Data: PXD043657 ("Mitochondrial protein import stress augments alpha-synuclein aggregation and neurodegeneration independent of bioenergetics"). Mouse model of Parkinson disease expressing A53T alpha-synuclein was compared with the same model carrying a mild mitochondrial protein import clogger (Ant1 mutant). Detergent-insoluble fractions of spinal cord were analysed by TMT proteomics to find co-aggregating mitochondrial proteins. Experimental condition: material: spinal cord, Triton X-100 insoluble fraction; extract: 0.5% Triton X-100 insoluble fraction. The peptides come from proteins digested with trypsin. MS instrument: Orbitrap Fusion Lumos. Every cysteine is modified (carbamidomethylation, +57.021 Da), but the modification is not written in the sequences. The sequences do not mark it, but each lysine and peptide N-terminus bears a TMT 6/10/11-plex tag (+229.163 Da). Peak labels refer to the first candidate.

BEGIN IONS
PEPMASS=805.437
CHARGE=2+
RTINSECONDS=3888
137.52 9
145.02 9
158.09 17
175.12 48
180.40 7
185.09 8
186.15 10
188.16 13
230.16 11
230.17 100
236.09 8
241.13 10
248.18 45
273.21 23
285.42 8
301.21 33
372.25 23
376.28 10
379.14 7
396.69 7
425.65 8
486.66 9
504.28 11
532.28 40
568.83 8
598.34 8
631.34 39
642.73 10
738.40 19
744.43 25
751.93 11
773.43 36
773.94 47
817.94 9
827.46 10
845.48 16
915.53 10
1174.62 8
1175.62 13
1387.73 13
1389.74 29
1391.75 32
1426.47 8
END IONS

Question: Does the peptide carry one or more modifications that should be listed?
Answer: Yes, the following: oxidation on M11.

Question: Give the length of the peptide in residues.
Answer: Length: 12 residues.

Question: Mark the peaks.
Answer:
| m/z | ion |
|---|---|
| 158.09 | y1-NH3+ |
| 175.12 | y1+ |
| 230.17 | tag ion |
| 273.21 | a1+ |
| 301.21 | b1+ |
| 372.25 | b2+ |
| 504.28 | a3+ |
| 532.28 | b3+ |
| 631.34 | b4+ |
| 744.43 | b5+ |
| 773.43 | precursor-CH4SO++ |
| 773.94 | precursor-CH4SO++ isotope |
| 827.46 | b6-H2O+ |
| 845.48 | b6+ |
| 915.53 | y8-CH4SO+ |
| 1175.62 | b9+ |

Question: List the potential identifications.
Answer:
1. AACVLTTQTLM(+15.99)R 0.99

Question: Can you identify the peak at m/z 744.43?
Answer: The peak at m/z 744.43 comes from b5+, that is, the first 5 residues (AACVL), charge 1+.

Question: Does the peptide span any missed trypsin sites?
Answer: The peptide contains none.